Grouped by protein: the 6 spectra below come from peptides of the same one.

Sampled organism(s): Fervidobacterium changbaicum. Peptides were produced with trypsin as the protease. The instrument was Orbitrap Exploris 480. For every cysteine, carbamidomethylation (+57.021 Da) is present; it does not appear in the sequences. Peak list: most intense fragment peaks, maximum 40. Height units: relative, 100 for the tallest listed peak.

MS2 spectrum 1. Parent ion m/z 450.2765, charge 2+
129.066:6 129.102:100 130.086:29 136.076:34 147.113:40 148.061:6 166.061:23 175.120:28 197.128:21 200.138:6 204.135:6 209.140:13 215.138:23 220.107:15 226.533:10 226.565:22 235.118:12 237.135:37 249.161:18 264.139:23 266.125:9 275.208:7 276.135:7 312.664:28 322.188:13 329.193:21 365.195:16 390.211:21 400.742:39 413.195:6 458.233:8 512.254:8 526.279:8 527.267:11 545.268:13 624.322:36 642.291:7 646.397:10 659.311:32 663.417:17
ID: VHQFLKK
Confidence: 99%
Peak labels:
mz,ion
129.102,y1-18
130.086,y1-17
147.113,y1
209.140,a2
237.135,b2
275.208,y2
365.195,b3
400.742,y6(2+)
413.195,int HQF
526.279,int HQFL
646.397,y5-17
663.417,y5

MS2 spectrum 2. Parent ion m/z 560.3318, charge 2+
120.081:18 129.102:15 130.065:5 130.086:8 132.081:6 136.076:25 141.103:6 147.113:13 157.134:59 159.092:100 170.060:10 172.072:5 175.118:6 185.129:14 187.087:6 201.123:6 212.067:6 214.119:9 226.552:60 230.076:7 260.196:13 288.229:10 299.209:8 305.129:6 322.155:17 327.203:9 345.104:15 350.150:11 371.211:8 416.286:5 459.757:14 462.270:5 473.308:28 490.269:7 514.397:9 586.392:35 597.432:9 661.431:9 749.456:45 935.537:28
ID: ALWYIGGVLK
Confidence: 99%
Peak labels:
mz,ion
129.102,y1-18
130.086,y1-17
136.076,imm Y
147.113,y1
157.134,a2
159.092,imm W
185.129,b2
214.119,int GGV
260.196,y2
322.155,int WY-28
327.203,int IGGV
350.150,int WY
371.211,b3
416.286,y4
459.757,y8-17(2+)
473.308,y5
586.392,y6
749.456,y7
935.537,y8

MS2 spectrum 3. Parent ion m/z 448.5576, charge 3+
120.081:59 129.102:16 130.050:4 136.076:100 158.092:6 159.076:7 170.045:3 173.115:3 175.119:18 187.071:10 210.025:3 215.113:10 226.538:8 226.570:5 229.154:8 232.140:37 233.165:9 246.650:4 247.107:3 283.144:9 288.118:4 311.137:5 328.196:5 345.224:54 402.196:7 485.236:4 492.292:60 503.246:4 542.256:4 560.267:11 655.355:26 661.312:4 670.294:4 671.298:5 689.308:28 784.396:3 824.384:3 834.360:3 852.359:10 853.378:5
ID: KSGETGEYFIGR
Confidence: 99%
Peak labels:
mz,ion
120.081,imm F
136.076,imm Y
158.092,y1-17
159.076,int TG
173.115,y3(2+)
175.119,y1
187.071,int GE
215.113,y2-17
232.140,y2
246.650,y4(2+)
283.144,int YF-28
288.118,int GET
311.137,int YF
328.196,y3-17
345.224,y3
402.196,b4
485.236,b5-18
492.292,y4
503.246,b5
542.256,b6-18
560.267,b6
655.355,y5
661.312,a7
671.298,b7-18
689.308,b7
784.396,y6
834.360,b8-18

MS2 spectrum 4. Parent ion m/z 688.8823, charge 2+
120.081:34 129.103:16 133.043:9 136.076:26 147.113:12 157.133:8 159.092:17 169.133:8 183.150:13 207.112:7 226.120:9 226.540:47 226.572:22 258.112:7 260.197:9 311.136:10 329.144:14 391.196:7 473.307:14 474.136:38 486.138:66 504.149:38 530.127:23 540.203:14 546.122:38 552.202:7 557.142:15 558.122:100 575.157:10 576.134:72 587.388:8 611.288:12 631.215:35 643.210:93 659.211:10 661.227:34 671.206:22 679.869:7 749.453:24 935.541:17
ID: QEALWYIGGVLK
Confidence: 99%
Peak labels:
mz,ion
129.103,y1-18
136.076,imm Y
147.113,y1
159.092,imm W
258.112,b2
260.197,y2
311.136,b3-18
329.144,b3
473.307,y5
611.288,b5-17
679.869,prec-18(2+)
749.453,y7
935.541,y8

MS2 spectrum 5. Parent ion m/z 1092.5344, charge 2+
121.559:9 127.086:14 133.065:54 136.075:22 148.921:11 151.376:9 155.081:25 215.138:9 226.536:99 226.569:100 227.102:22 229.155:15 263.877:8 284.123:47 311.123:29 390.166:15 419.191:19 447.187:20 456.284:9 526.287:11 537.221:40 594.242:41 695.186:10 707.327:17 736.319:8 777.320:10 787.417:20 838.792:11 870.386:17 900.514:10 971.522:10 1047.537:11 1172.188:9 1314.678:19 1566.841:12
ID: TLESIKDIADEVYLGPEYE
Confidence: 99%
Peak labels:
mz,ion
136.075,imm Y
215.138,b2
284.123,int GPE
311.123,y2
390.166,int PEY
447.187,int GPEY
526.287,b5-18
537.221,y4
594.242,y5
707.327,y6
787.417,b7
870.386,y7
900.514,b8
971.522,b9
1314.678,b12

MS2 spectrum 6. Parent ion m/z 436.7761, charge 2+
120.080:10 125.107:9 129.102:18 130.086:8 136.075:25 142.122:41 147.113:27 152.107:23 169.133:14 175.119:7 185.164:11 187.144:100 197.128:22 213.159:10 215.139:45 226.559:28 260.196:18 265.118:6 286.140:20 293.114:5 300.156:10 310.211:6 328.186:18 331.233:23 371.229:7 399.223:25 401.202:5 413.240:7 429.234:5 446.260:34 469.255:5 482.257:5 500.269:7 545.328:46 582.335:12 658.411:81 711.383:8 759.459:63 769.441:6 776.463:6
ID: LTLVDALK
Confidence: 99%
Peak labels:
mz,ion
129.102,y1-18
130.086,y1-17
147.113,y1
185.164,int LV-28
187.144,a2
197.128,b2-18
213.159,int LV
215.139,b2
260.196,y2
286.140,int VDA
300.156,int DAL
310.211,b3-18
328.186,int LVD
331.233,y3
371.229,y7-18(2+)
399.223,int LVDA
429.234,y4-17
446.260,y4
545.328,y5
658.411,y6
759.459,y7

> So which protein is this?
Type I glutamate--ammonia ligase (glnA, A0ABX5QTI6).

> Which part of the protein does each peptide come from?
TLESIKDIADEVYLGPEYE (111-129), KSGETGEYFIGR (157-168), LTLVDALK (215-222), VHQFLKK (262-268), QEALWYIGGVLK (284-295), ALWYIGGVLK (286-295).

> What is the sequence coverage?
Coverage by residue: 58 of 456 (13%).